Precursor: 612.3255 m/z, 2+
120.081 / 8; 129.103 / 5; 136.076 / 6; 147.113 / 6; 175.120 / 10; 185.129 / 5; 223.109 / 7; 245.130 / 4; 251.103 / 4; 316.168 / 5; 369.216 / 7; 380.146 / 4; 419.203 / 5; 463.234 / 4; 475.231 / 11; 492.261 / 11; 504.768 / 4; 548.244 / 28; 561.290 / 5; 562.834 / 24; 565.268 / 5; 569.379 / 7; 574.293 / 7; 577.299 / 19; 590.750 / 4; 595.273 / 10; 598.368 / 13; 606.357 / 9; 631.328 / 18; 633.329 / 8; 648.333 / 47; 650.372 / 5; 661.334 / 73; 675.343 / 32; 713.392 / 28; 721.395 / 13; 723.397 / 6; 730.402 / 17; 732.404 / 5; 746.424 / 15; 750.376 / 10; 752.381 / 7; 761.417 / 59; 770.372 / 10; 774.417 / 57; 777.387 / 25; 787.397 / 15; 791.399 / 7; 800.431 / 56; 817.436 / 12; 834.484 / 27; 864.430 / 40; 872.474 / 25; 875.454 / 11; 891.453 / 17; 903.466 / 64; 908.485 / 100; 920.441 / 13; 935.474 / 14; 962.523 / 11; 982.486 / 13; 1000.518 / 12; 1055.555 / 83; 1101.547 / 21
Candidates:
  APFFLATETAR (0.99)
Mods: none
Monoisotopic mass: 1222.6346 Da
Mass error: +1.5 ppm
Precursor neutral mass: 1222.636 Da
Residues whose order the peaks leave open: A1-P2, T7-A10
Assigned peaks: [(908.485, "y(8)"), (1055.555, "y(9)"), (761.417, "y(7)"), (648.333, "y(6)"), (577.299, "y(5)"), (891.453, "y(8)-NH3"), (175.120, "y(1)"), (120.081, "imm(F)"), (316.168, "b(3)"), (463.234, "b(4)")]
Likely also present: RFDEILEASDGIM(ox)VAR (3+, m/z 613.31): b(3) 419.203, y(4) 492.261, b(4) 548.244, b(5) 661.334, b(6) 774.417, y(8) 864.430

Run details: The study covers Homo sapiens and Toxoplasma gondii RH. Conditions of this sample: strain: RH AP2XII-1 mAID / AP2XI-2 mAID; material: infected human foreskin fibroblast cells; genotype: AP2XII-1 and AP2XI-2 conditional double knockdown (auxin-inducible degron); treatment: indole-3-acetic acid (AP2 depletion); time: 48 h; medium: DMEM with 10% fetal bovine serum. The digesting enzyme was trypsin. Which instrument? Q Exactive HF.